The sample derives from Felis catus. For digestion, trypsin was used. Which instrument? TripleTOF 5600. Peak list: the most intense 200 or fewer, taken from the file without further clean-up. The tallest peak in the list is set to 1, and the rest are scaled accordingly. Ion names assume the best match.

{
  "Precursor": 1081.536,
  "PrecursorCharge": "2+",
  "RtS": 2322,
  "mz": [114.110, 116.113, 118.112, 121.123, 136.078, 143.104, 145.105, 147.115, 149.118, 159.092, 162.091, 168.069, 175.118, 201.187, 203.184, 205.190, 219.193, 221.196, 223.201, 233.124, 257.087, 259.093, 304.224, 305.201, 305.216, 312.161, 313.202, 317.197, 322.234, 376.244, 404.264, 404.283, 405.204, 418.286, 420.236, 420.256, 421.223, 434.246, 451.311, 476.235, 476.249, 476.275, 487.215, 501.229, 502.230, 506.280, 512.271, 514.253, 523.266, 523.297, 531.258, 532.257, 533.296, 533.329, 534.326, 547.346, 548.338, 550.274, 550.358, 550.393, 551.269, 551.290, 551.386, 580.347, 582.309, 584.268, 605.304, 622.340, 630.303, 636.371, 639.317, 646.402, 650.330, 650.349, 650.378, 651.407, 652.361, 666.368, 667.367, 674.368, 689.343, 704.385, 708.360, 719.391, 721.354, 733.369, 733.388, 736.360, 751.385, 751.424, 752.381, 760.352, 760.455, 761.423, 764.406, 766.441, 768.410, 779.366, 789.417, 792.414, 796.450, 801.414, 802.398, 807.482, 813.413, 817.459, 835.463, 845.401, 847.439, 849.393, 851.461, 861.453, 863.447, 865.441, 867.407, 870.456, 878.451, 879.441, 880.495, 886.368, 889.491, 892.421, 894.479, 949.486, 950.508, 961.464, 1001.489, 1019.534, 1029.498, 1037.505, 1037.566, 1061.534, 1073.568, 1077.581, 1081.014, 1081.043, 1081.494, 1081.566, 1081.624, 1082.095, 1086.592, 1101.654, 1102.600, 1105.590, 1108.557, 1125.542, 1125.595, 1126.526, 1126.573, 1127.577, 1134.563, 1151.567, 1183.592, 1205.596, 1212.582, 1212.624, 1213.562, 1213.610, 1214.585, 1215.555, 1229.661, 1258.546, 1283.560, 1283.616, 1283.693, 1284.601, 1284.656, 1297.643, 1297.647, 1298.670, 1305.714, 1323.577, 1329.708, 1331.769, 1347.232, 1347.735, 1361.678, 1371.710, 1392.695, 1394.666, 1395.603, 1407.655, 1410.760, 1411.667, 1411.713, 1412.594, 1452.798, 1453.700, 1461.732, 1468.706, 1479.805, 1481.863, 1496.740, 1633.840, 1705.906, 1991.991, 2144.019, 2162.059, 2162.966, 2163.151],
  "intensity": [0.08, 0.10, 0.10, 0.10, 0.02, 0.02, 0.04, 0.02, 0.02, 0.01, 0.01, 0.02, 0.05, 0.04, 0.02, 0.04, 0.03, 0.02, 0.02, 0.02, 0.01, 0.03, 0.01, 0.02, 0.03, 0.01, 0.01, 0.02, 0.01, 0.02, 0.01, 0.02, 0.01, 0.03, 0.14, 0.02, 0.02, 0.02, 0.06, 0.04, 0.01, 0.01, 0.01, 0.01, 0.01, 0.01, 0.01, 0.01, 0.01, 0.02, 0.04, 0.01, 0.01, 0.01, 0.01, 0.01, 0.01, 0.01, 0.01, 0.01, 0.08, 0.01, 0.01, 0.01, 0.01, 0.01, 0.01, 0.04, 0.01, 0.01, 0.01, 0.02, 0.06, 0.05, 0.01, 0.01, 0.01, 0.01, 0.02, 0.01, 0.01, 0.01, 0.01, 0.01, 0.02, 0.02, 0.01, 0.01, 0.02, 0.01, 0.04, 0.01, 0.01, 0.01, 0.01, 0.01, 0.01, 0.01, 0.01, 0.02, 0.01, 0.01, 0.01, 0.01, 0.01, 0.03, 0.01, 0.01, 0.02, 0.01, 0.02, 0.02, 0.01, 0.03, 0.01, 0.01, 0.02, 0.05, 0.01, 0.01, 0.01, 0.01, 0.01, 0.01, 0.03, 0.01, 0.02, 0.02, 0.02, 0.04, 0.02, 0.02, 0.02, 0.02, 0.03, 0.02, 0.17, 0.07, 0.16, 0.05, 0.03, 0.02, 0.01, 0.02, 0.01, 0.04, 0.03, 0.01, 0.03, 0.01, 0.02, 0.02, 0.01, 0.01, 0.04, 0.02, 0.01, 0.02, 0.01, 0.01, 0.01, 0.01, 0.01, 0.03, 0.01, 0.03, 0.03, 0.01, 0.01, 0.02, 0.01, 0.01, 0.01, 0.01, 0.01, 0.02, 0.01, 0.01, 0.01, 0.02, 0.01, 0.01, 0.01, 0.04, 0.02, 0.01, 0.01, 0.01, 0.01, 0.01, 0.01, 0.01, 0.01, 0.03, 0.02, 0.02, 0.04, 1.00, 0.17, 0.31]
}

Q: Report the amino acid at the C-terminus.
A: Arginine (R).

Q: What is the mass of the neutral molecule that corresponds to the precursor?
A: 2161.057 Da, which is the difference m/z − 1.00728 multiplied by 2.

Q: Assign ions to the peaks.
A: 175.118 (y1); 405.204 (y3); 476.235 (y4); 865.441 (y7); 1125.542 (y9); 1212.582 (y10); 1283.616 (y11); 1411.667 (y12); 420.236 (b1); 551.290 (b2); 650.349 (b3); 751.385 (b4); 879.441 (b5); 950.508 (b6); 1037.505 (b7); 1134.563 (b8); 1297.643 (b9); 847.439 (y7-H2O); 1394.666 (y12-NH3); 733.388 (b4-H2O); 861.453 (b5-H2O); 1019.534 (b7-H2O); 1392.695 (b10-H2O); 622.340 (a3); 2162.059 (p); 136.078 (imm. Y); 114.110 (reporter); 116.113 (reporter); 118.112 (reporter)

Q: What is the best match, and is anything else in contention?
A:
1) [iTRAQ8plex]-DMVTQASPYLFEATER, 0.99